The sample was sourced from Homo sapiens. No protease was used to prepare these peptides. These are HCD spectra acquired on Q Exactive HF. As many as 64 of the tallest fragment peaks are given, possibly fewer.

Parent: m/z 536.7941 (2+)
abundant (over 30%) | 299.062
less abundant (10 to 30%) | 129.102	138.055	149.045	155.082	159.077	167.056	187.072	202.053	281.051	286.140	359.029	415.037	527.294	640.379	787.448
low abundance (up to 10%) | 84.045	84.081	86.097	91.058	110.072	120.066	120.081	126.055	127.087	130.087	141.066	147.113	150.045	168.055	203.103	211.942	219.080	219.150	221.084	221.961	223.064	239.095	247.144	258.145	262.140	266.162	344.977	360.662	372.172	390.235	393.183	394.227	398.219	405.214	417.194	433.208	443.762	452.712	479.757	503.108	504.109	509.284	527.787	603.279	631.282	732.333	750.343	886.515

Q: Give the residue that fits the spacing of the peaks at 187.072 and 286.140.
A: The spacing comes out at 99.068. That corresponds to valine (V), residue mass 99.068.

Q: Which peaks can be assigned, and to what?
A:
| m/z | ion |
|---|---|
| 147.113 | y1 |
| 262.140 | y2 |
| 390.235 | y3 |
| 527.294 | y4 |
| 640.379 | y5 |
| 787.448 | y6 |
| 394.227 | y6^2 |
| 886.515 | y7 |
| 443.762 | y7^2 |
| 187.072 | b2 |
| 286.140 | b3 |
| 433.208 | b4 |
| 129.102 | y1-H2O |
| 130.087 | y1-NH3 |
| 509.284 | y4-H2O |
| 159.077 | a2 |
| 258.145 | a3 |
| 405.214 | a4 |
| 527.787 | precursor-H2O^2 |
| 398.219 | FIH internal |
| 84.045 | E-H2O immonium |
| 84.081 | K-NH3 immonium |
| 86.097 | L/I immonium |
| 110.072 | H immonium |
| 120.081 | F immonium |

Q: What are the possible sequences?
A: GEVFIHKDK [confident, 99%]

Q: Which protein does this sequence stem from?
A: Non-POU domain-containing octamer-binding protein (NONO, Q15233), residues 101 to 109.